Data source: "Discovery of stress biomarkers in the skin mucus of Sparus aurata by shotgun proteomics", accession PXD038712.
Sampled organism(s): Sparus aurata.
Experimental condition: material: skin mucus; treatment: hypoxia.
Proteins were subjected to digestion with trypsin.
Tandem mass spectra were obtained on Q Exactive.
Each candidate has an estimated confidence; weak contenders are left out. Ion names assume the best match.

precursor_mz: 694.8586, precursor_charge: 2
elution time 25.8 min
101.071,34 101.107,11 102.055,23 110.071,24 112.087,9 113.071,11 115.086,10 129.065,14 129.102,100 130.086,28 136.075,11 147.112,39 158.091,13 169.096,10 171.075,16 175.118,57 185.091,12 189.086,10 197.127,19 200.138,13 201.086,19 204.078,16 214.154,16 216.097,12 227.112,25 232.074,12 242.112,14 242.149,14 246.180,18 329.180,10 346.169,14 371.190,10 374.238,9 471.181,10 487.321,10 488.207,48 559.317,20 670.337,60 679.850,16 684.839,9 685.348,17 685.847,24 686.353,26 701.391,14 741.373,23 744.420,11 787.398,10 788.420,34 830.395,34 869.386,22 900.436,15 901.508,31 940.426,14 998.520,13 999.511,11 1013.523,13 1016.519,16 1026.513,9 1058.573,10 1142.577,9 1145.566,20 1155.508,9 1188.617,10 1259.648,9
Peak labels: 175.118 (y1); 559.317 (y5); 701.391 (y7); 788.420 (y8); 901.508 (y9); 1016.519 (y10); 1145.566 (y11); 488.207 (b4); 830.395 (b8); 1026.513 (b10); 158.091 (y1-NH3); 346.169 (y3-NH3); 998.520 (y10-H2O); 999.511 (y10-NH3); 227.112 (b2-NH3); 471.181 (b4-NH3); 685.847 (parent-H2O++); 102.055 (E immonium); 112.087 (R-NH3 immonium); 686.353 (parent-H2O++ 13C)
Candidates:
* SREDLSAAPVSTR | 0.99
Mods: none | Elemental formula: C56H97N19O22 | Calculated mass: 1387.7056 Da | Mass error: -2.1 ppm | Protein's organism: Sparus aurata | Order taken from the database: S1-R2, P9-V10, S11-T12
Further peaks fit a co-eluting peptide: KAESQVQELQVK, 2+, precursor 693.88. Ions: 147.112 (y1); 200.138 (b2); 246.180 (y2); 329.180 (b3); 374.238 (y3); 487.321 (y4); 744.420 (y6); 900.436 (b8); 1013.523 (b9); 1058.573 (y9)